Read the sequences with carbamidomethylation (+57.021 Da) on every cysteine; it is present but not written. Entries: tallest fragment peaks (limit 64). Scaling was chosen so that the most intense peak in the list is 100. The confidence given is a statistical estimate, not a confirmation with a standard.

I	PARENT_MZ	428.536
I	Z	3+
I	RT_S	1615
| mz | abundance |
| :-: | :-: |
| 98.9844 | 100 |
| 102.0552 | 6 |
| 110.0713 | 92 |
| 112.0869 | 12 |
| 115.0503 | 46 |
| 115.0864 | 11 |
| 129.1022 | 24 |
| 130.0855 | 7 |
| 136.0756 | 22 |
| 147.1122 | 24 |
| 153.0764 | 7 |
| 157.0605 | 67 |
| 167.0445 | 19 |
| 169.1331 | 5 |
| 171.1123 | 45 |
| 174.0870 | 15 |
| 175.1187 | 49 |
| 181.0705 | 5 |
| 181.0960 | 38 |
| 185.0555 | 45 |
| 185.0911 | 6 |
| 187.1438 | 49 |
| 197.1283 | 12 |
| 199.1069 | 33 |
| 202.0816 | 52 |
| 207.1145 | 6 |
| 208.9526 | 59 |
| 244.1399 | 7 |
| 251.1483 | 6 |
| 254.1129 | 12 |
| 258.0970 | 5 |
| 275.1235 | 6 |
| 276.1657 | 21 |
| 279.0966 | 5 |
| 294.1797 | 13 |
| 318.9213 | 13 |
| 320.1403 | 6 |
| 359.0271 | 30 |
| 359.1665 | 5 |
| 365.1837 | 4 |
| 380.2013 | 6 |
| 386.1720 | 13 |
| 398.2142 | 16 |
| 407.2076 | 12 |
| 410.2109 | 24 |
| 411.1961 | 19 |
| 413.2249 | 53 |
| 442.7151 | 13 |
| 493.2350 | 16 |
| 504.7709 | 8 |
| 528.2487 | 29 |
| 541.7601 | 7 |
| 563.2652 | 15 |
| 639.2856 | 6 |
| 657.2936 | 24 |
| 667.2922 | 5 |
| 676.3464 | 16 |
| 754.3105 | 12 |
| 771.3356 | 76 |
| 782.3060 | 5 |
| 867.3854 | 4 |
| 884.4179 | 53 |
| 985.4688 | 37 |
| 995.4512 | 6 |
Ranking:
#1 SNPTLNEDHTR - fair
Precursor neutral mass: 1282.586 Da
Matched peaks:
102.0552 → immonium E
110.0713 → immonium H
112.0869 → immonium R-NH3
171.1123 → internal PT-CO
174.0870 → a2
175.1187 → y1
181.0960 → internal PT-H2O
185.0555 → b2-NH3
199.1069 → internal PT
202.0816 → b2
207.1145 → y3 2+
276.1657 → y2
320.1403 → y5-H2O 2+
386.1720 → y6 2+
413.2249 → y3
442.7151 → y7 2+
493.2350 → y8 2+
528.2487 → y4
541.7601 → y9 2+
639.2856 → y5-H2O
657.2936 → y5
754.3105 → y6-NH3
771.3356 → y6
867.3854 → y7-NH3
884.4179 → y7
985.4688 → y8

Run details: Proteins were proteolysed with trypsin. The mass spectrometer used for acquisition was Q Exactive Plus.